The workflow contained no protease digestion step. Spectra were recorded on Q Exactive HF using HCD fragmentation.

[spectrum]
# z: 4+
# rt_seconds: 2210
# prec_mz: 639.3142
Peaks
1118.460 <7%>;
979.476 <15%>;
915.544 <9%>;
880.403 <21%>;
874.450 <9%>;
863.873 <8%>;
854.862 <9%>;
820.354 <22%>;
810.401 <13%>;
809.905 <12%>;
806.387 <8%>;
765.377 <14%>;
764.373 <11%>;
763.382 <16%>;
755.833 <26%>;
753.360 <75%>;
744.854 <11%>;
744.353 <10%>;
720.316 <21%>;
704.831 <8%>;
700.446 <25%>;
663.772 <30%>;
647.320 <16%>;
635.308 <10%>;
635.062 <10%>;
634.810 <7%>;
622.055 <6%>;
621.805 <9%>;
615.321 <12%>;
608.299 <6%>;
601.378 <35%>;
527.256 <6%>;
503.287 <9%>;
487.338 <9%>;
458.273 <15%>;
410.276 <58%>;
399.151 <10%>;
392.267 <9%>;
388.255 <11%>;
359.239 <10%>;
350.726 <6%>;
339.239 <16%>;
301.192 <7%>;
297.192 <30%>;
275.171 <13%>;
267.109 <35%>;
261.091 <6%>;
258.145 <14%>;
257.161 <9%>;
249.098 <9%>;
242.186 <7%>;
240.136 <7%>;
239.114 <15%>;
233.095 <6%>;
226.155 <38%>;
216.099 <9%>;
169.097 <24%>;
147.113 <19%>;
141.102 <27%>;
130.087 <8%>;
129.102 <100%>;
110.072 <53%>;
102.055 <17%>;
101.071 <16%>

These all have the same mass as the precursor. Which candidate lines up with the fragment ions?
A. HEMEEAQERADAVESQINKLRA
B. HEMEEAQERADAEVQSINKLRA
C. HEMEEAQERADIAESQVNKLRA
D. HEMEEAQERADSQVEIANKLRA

C
How many b and y ions does each candidate match? 8 for A, 8 for B, 15 for C and 8 for D.

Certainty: 99%
What each peak is: 101.07 -> Q immonium; 102.06 -> E immonium; 110.07 -> H immonium; 239.11 -> a2; 249.10 -> b2-H2O; 267.11 -> b2; 301.19 -> y5++; 350.73 -> y6++; 359.24 -> y3; 458.27 -> y8++; 487.34 -> y4; 601.38 -> y5; 634.81 -> prec-H2O++++; 635.06 -> prec-NH3++++; 635.31 -> prec-NH3++++ 13C; 663.77 -> b11++; 700.45 -> y6; 720.32 -> b12++; 755.83 -> b13++; 763.38 -> y20+++; 820.35 -> b14++; 854.86 -> b15-H2O++; 863.87 -> b15++; 915.54 -> y8